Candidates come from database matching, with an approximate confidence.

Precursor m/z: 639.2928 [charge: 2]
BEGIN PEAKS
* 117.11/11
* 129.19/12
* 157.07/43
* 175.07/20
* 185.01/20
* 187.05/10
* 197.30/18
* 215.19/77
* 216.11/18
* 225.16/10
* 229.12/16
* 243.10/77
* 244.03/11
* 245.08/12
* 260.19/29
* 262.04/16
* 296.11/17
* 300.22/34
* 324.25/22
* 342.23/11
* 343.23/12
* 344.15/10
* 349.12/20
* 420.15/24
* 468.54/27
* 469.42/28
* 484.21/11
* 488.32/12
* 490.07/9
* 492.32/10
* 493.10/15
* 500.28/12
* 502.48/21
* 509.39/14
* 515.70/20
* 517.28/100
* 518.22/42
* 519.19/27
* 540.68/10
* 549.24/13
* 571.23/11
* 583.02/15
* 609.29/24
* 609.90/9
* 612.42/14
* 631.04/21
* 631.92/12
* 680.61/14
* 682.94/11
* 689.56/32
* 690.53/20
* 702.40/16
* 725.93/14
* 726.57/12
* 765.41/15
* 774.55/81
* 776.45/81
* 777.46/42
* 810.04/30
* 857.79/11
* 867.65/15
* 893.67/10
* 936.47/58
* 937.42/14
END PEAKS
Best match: EIVC(cam)SGDPASSR
Chance of being right: 0.99
Not ruled out: -
Molecular formula: C50H84N16O21S
Precursor error: -0.6 ppm
Intensity explained: 48%
Residues whose order the peaks leave open: E1-I2, G6-D7
Peaks accounted for: 517.28: y5, 776.45: y8, 215.19: a2, 243.10: b2, 936.47: y9, 157.07: y1-H2O, 777.46: y8 iso1, 518.22: y5 iso1, 689.56: y7, 420.15: y4, 324.25: b3-H2O, 175.07: y1, 349.12: y3, 262.04: y2, 937.42: y9 iso1, 500.28: y5-NH3, 571.23: b5-H2O, 342.23: b3, 484.21: b4-H2O, 225.16: b2-H2O

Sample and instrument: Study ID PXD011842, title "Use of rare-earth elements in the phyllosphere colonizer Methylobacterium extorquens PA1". Species of origin: Methylorubrum extorquens PA1. Experimental condition: strain: PA1; material: bacterial cells. Proteolytic enzyme: trypsin. Spectra were recorded on Orbitrap Fusion using HCD fragmentation. Low-resolution MS/MS; allow 0.5 m/z on fragment masses.